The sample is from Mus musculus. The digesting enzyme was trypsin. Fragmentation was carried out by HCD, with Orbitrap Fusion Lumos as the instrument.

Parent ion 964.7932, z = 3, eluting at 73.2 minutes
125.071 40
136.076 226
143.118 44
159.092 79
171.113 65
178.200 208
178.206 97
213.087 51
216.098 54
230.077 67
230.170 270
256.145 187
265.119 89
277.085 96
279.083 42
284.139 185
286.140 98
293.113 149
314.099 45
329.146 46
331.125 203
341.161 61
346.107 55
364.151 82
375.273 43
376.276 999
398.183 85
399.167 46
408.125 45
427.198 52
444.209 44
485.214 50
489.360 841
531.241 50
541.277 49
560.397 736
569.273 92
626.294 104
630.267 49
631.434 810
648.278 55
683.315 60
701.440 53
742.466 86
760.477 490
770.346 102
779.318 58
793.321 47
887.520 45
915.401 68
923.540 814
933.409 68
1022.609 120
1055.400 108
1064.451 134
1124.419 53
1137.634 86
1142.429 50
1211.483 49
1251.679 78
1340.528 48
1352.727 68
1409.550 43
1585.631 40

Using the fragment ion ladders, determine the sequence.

The precursor's neutral mass is 2891.358 Da, given m/z 964.7932 and charge 3+.

y-ion ladder, read starting at the C-terminus, from H2O plus a proton (19.018):
y1 376.276: +357.258 = K(+229.16)
y2 489.360: +113.084 = L/I
y3 560.397: +71.037 = A
y4 631.434: +71.037 = A
y5 760.477: +129.043 = E
y6 923.540: +163.063 = Y
y7 1022.609: +99.069 = V
y8 1137.634: +115.025 = D
y9 1251.679: +114.045 = N
y10 1352.727: +101.048 = T
MH+ minus the last y ion: 1539.64 = a stretch that the mass alone does not identify

b series, N-terminal end first, starting from the mass of a proton (1.007):
b2 171.113: +170.106 = a gap (could be A + V, or G + L/I, in either order)
b3 286.140: +115.027 = D
b5 569.273: +283.133 = a gap (could be P + W, in either order)
b6 626.294: +57.021 = G
b7 683.315: +57.021 = G
b8 770.346: +87.031 = S
b9 933.409: +163.063 = Y
b10 1064.451: +131.042 = M
b11 1211.483: +147.032 = M(+15.99)
b12 1340.528: +129.045 = E

Joining the ladders at b 1340.528 and y 1352.727: 200.12 = a gap (could be L/I + S, or T + V, in either order)

From these steps alone: <gap 170.106>D<gap 283.133>GGSYMM[+15.9949]E<gap 200.12>TNDVYEAALK[+229.1629]. Read L as L or I.

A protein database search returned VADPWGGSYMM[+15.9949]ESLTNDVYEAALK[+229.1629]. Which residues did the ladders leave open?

- VA: calculated 170.106, observed 170.106
- PW: calculated 283.132, observed 283.133
- SL: calculated 200.116, observed 200.12
The peptide's calculated mass is 2891.356 Da.

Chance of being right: 95%
Marked peaks:
m/z 136.076: imm(Y)
m/z 143.118: a2
m/z 159.092: imm(W)
m/z 171.113: b2
m/z 213.087: int(DP)
m/z 216.098: int(TN)
m/z 230.077: int(ND)
m/z 230.170: cleaved tag
m/z 256.145: int(PW-CO)
m/z 265.119: int(YE-CO)
m/z 277.085: int(M[+15.9949]E)
m/z 279.083: int(MM[+15.9949])
m/z 284.139: int(PW)
m/z 286.140: b3
m/z 293.113: int(YE)
m/z 329.146: int(NDV)
m/z 331.125: int(TND)
m/z 341.161: int(PWG)
m/z 364.151: int(YEA)
m/z 376.276: y1
m/z 398.183: int(PWGG)
m/z 399.167: int(DPW)
m/z 408.125: int(MM[+15.9949]E)
m/z 444.209: int(LTND)
m/z 485.214: int(PWGGS)
m/z 489.360: y2
m/z 541.277: a5
m/z 560.397: y3
m/z 569.273: b5
m/z 626.294: b6
m/z 631.434: y4
m/z 648.278: int(PWGGSY)
m/z 683.315: b7
m/z 742.466: y5-H2O
m/z 760.477: y5
m/z 770.346: b8
m/z 915.401: b9-H2O
m/z 923.540: y6
m/z 933.409: b9
m/z 1022.609: y7
m/z 1064.451: b10
m/z 1137.634: y8
m/z 1211.483: b11
m/z 1251.679: y9
m/z 1340.528: b12
m/z 1352.727: y10
m/z 1409.550: b13-H2O